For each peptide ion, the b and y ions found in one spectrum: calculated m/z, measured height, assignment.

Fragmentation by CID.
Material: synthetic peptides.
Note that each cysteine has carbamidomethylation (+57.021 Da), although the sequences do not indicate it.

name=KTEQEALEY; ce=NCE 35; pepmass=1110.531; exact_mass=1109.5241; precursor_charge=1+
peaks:
982.44 = 9 (y8+)
929.46 = 1000 (b8+)
881.39 = 5 (y7+)
800.41 = 547 (b7+)
752.35 = 33 (y6+)
687.33 = 173 (b6+)
624.29 = 8 (y5+)
616.29 = 112 (b5+)
495.24 = 4 (y4+)
487.25 = 33 (b4+)
424.21 = 19 (y3+)
359.19 = 16 (b3+)
311.12 = 3 (y2+)

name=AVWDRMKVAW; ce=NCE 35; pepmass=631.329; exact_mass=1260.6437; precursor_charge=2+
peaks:
1190.61 = 4 (y9+)
1091.55 = 128 (y8+)
1057.56 = 478 (b9+)
986.52 = 429 (b8+)
905.47 = 68 (y7+)
887.46 = 900 (b7+)
790.44 = 185 (y6+)
759.36 = 108 (b6+)
634.34 = 2 (y5+)
595.81 = 86 (y9++)
546.28 = 583 (y8++)
529.28 = 1000 (b9++)
503.30 = 69 (y4+)
493.77 = 547 (b8++)
472.22 = 98 (b4+)
453.24 = 27 (y7++)
444.23 = 313 (b7++)
395.72 = 33 (y6++)
380.18 = 2 (b6++)
375.20 = 55 (y3+)
357.19 = 23 (b3+)
276.13 = 248 (y2+)
205.10 = 466 (y1+)

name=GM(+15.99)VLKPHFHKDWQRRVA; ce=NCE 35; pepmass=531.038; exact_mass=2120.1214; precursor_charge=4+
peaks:
1342.71 = 1 (y10+)
1306.67 = 1 (b11+)
1063.55 = 3 (b9+)
1058.59 = 1 (y8+)
1016.54 = 1 (b16++)
930.49 = 4 (y7+)
926.49 = 12 (b8+)
909.51 = 6 (y14++)
888.96 = 2 (b14++)
852.96 = 80 (y13++)
815.46 = 26 (y6+)
788.92 = 1000 (y12++)
779.42 = 82 (b7+)
740.39 = 116 (y11++)
688.71 = 27 (y16+++)
678.03 = 24 (b16+++)
671.86 = 191 (y10++)
653.84 = 382 (b11++)
645.01 = 237 (b15+++)
642.36 = 14 (b6+)
629.38 = 15 (y5+)
598.33 = 234 (y9++)
596.33 = 35 (b10++)
592.98 = 11 (b14+++)
545.31 = 10 (b5+)
540.94 = 11 (b13+++)
532.28 = 1 (b9++)
526.28 = 2 (y12+++)
501.33 = 195 (y4+)
493.93 = 135 (y11+++)
465.75 = 91 (y7++)
463.75 = 54 (b8++)
417.22 = 40 (b4+)
408.24 = 937 (y6++)
390.22 = 35 (b7++)
355.19 = 8 (b9+++)
353.53 = 15 (y8+++)
345.22 = 9 (y3+)
315.20 = 7 (y5++)
309.50 = 5 (b8+++)
304.13 = 78 (b3+)
273.16 = 3 (b5++)
272.49 = 1 (y6+++)
251.17 = 2 (y4++)
210.47 = 4 (y5+++)
205.06 = 132 (b2+)
189.12 = 10 (y2+)
173.12 = 1 (y3++)

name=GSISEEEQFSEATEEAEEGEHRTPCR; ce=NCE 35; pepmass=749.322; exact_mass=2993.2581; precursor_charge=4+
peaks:
1853.76 = 1 (b17+)
1410.58 = 1 (b25++)
1395.59 = 1 (b13+)
1341.60 = 1 (y11+)
1330.57 = 1 (b24++)
1325.55 = 2 (y22++)
1294.54 = 4 (b12+)
1270.56 = 2 (y10+)
1231.51 = 1 (b22++)
1223.51 = 5 (b11+)
1196.51 = 31 (y20++)
1153.46 = 4 (b21++)
1141.52 = 3 (y9+)
1131.99 = 64 (y19++)
1094.46 = 6 (b10+)
1067.96 = 117 (y18++)
1012.47 = 14 (y8+)
1007.43 = 22 (b9+)
994.42 = 159 (y17++)
979.75 = 9 (y25+++)
950.91 = 129 (y16++)
950.74 = 129 (y24+++)
913.05 = 1000 (y23+++)
887.38 = 43 (b24+++)
886.39 = 111 (y15++)
884.04 = 99 (y22+++)
860.36 = 45 (b8+)
850.87 = 100 (y14++)
841.02 = 276 (y21+++)
826.41 = 7 (y6+)
821.35 = 10 (b22+++)
800.34 = 75 (y13++)
798.01 = 118 (y20+++)
754.99 = 9 (y19+++)
735.82 = 123 (y12++)
732.30 = 129 (b7+)
712.31 = 111 (y18+++)
689.35 = 9 (y5+)
671.30 = 53 (y11++)
663.29 = 113 (y17+++)
635.78 = 38 (y10++)
634.27 = 29 (y16+++)
603.26 = 42 (b6+)
591.26 = 30 (y15+++)
571.26 = 29 (y9++)
567.58 = 32 (y14+++)
533.25 = 13 (y4+)
506.74 = 32 (y8++)
490.88 = 7 (y12+++)
478.23 = 6 (y7++)
474.22 = 24 (b5+)
447.87 = 6 (y11+++)
432.20 = 5 (y3+)
413.71 = 22 (y6++)
381.18 = 5 (y9+++)
345.18 = 34 (y5++)
345.18 = 34 (b4+)
338.16 = 2 (y8+++)
335.15 = 4 (y2+)
319.16 = 2 (y7+++)
276.14 = 3 (y6+++)
258.14 = 13 (b3+)
230.46 = 3 (y5+++)

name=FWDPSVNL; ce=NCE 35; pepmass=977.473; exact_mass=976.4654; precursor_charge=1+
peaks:
846.38 = 576 (b7+)
830.40 = 3 (y7+)
732.34 = 1000 (b6+)
644.33 = 239 (y6+)
633.27 = 41 (b5+)
546.23 = 21 (b4+)
529.30 = 704 (y5+)
449.18 = 76 (b3+)
432.25 = 16 (y4+)
345.21 = 5 (y3+)

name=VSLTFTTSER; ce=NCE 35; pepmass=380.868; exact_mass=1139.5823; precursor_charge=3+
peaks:
841.41 = 19 (y7+)
750.40 = 15 (b7+)
740.36 = 42 (y6+)
649.36 = 81 (b6+)
593.29 = 89 (y5+)
548.31 = 399 (b5+)
521.26 = 354 (y9++)
492.24 = 965 (y4+)
477.75 = 1000 (y8++)
421.21 = 115 (y7++)
401.24 = 315 (b4+)
391.19 = 349 (y3+)
370.68 = 208 (y6++)
304.16 = 232 (y2+)
300.19 = 108 (b3+)
297.15 = 328 (y5++)
246.62 = 209 (y4++)
196.10 = 36 (y3++)
187.11 = 829 (b2+)
175.12 = 766 (y1+)

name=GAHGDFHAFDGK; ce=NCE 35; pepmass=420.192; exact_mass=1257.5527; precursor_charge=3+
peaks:
993.44 = 1 (y9+)
936.42 = 1 (y8+)
821.39 = 1 (y7+)
793.34 = 2 (b8+)
722.30 = 10 (b7+)
674.33 = 4 (y6+)
601.27 = 1 (y11++)
585.24 = 11 (b6+)
565.75 = 100 (y10++)
556.73 = 44 (b11++)
537.27 = 114 (y5+)
528.22 = 1000 (b10++)
497.22 = 141 (y9++)
470.71 = 14 (b9++)
468.71 = 5 (y8++)
466.23 = 38 (y4+)
438.17 = 246 (b5+)
411.20 = 346 (y7++)
397.17 = 96 (b8++)
361.65 = 123 (b7++)
337.67 = 25 (y6++)
323.15 = 5 (b4+)
319.16 = 6 (y3+)
293.12 = 2 (b6++)
269.14 = 2 (y5++)
266.12 = 40 (b3+)
233.62 = 1 (y4++)
204.13 = 249 (y2+)
147.11 = 5 (y1+)
129.07 = 41 (b2+)

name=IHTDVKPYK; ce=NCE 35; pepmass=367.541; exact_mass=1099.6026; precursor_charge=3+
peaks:
850.47 = 1 (y7+)
749.42 = 1 (y6+)
694.39 = 1 (b6+)
634.39 = 3 (y5+)
566.29 = 20 (b5+)
535.32 = 9 (y4+)
494.27 = 87 (y8++)
477.76 = 23 (b8++)
467.22 = 403 (b4+)
425.74 = 59 (y7++)
407.23 = 186 (y3+)
375.21 = 1 (y6++)
352.20 = 7 (b3+)
347.70 = 4 (b6++)
317.70 = 1000 (y5++)
310.18 = 5 (y2+)
283.65 = 1 (b5++)
268.17 = 7 (y4++)
251.15 = 75 (b2+)
234.12 = 15 (b4++)
204.12 = 5 (y3++)
147.11 = 7 (y1+)
126.08 = 1 (b2++)

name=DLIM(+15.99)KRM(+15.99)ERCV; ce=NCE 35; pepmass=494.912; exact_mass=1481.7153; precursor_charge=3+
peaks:
1049.51 = 1 (b8+)
994.49 = 1 (y7+)
866.40 = 1 (y6+)
773.43 = 3 (b6+)
710.30 = 18 (y5+)
684.35 = 143 (y10++)
683.33 = 212 (b10++)
627.81 = 1000 (y9++)
617.33 = 9 (b5+)
603.31 = 22 (b9++)
571.27 = 386 (y8++)
525.26 = 9 (b8++)
497.75 = 14 (y7++)
489.24 = 8 (b4+)
434.22 = 103 (y3+)
433.70 = 103 (y6++)
387.22 = 17 (b6++)
355.65 = 8 (y5++)
342.20 = 32 (b3+)
309.17 = 1 (b5++)
282.13 = 1 (y4++)
278.12 = 10 (y2+)
229.12 = 119 (b2+)

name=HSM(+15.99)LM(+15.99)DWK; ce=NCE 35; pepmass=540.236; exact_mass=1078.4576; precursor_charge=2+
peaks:
942.41 = 146 (y7+)
933.36 = 116 (b7+)
855.37 = 83 (y6+)
747.28 = 997 (b6+)
708.34 = 28 (y5+)
632.25 = 34 (b5+)
595.25 = 14 (y4+)
485.22 = 28 (b4+)
471.71 = 10 (y7++)
467.18 = 55 (b7++)
448.22 = 25 (y3+)
428.19 = 3 (y6++)
374.14 = 5 (b6++)
372.13 = 12 (b3+)
333.19 = 1000 (y2+)
298.13 = 81 (y4++)
243.11 = 3 (b4++)
225.10 = 65 (b2+)